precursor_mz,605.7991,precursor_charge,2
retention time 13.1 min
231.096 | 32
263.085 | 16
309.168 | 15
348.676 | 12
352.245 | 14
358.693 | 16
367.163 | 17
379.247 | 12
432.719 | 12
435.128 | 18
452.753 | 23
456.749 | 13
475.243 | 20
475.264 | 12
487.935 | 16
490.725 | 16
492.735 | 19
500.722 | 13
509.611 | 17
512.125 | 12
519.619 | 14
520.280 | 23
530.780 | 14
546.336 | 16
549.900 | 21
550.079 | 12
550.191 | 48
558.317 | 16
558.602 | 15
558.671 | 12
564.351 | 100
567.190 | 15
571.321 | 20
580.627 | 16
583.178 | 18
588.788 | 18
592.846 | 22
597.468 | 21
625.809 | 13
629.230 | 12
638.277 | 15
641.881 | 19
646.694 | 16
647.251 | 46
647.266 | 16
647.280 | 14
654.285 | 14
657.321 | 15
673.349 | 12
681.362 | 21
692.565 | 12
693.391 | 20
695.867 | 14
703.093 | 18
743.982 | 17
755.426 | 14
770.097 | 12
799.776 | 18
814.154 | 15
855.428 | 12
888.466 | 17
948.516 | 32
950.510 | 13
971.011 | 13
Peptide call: GPKPALPEGTED, 0.90
PTMs: none
Molecular formula: C52H83N13O20
Theoretical neutral mass: 1209.5877 Da
Mass error: -3.4 ppm
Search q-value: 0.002
Protein's organism: Mus musculus
Observed mass: 1209.584 Da
Order not shown by the fragments: G1-L6, E8-T10, E11-D12
Fragment annotation:
ion	m/z
b6+	564.35
y5+	550.19
y6+	647.25
b10+	948.52
b6-H2O+	546.34
y2+	263.09
y6-H2O+	629.23

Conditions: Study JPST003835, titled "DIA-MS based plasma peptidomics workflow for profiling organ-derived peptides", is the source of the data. organism=Mus musculus. Experimental condition: material: kidney; extract: endogenous peptide extract. Data were acquired on peptides that had not been treated with a protease. Spectra were acquired on timsTOF HT.